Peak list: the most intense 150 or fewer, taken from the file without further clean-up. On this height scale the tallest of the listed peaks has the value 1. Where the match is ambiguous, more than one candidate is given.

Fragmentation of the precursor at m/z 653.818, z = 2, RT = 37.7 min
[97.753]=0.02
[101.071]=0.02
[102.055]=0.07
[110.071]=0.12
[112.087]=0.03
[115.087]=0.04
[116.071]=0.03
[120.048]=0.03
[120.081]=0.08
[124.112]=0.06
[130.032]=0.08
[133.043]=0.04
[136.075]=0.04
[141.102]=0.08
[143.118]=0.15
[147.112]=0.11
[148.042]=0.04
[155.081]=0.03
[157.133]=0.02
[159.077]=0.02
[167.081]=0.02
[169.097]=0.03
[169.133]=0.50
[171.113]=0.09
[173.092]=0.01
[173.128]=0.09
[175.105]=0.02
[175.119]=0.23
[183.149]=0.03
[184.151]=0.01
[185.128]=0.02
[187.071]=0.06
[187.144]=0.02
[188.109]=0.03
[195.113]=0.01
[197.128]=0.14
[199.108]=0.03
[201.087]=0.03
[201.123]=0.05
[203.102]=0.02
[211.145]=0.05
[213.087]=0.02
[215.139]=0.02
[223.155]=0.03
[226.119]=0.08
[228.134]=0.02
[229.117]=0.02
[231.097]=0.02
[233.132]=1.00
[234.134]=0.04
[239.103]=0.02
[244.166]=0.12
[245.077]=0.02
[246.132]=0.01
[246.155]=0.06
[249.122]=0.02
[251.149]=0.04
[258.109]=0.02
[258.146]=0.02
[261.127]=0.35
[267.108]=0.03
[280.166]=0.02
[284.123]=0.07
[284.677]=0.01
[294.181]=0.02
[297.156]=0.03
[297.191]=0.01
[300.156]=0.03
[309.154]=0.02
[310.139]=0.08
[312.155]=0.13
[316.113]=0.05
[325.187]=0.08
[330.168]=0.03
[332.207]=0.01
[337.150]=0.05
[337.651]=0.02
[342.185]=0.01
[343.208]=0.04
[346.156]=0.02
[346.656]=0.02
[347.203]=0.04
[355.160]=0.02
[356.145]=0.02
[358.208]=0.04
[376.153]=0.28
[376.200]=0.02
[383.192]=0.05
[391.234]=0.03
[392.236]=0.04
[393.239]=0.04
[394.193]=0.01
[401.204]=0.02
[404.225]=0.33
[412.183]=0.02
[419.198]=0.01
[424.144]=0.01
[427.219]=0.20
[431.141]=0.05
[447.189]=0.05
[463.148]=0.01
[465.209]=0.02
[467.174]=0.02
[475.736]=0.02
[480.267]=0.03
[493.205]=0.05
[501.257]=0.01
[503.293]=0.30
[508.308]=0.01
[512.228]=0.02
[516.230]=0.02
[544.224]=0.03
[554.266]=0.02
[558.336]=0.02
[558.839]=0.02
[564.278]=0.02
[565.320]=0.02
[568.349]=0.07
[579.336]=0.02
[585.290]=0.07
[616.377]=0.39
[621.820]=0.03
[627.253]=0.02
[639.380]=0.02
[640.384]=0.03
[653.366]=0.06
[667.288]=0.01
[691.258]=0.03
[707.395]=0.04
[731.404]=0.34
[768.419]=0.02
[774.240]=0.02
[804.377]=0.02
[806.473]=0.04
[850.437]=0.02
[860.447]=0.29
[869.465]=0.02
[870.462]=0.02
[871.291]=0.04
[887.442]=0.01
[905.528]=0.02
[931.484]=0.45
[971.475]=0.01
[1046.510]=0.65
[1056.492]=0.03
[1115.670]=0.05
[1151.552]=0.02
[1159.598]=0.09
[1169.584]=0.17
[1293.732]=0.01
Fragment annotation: imm. E 102.055, imm. R-NH3 112.087, a1 120.048, int TA-H2O 155.081, int GT 159.077, int TA 173.092, y1 175.119, int DA 187.071, b2-CH4SO 197.128, int AE 201.087, int LD-CO 201.123, int LD 229.117, a2 233.132, a2 M+1 234.134, int ED 245.077, y2 246.155, int VGT 258.146, b2 261.127, int LDA 300.156, b3-CH4SO 312.155, int DAE 316.113, y3 347.203, b3 376.153, b4-CH4SO 383.192, y4 404.225, a4 419.198, int DAED 431.141, b4 447.189, y5 503.293, y6 616.377, prec-CH4SO++ 621.820, b6 691.258, y7 731.404, y8 860.447, y9 931.484, y10 1046.510, y11 1159.598
Top candidate: M(+15.99)LDAEDIVGTAR
Reliability: very strong, 99%
Modifications: oxidation on M1 | Theoretical neutral mass: 1305.6235 Da | Explained intensity: 56% | Bonds covered: 11 of 11 | Order taken from the database: none

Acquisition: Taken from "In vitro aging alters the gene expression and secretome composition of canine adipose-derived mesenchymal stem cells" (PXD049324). Organism of origin: Canis lupus familiaris. Experimental condition: strain: adipose-derived mesenchymal stem cells; material: secretome (conditioned culture medium); health: healthy donor; medium: serum-free DMEM low glucose, 48 h; extract: TCA/deoxycholate protein precipitation, trypsin digest. Digested with trypsin. The instrument used was Q Exactive Plus.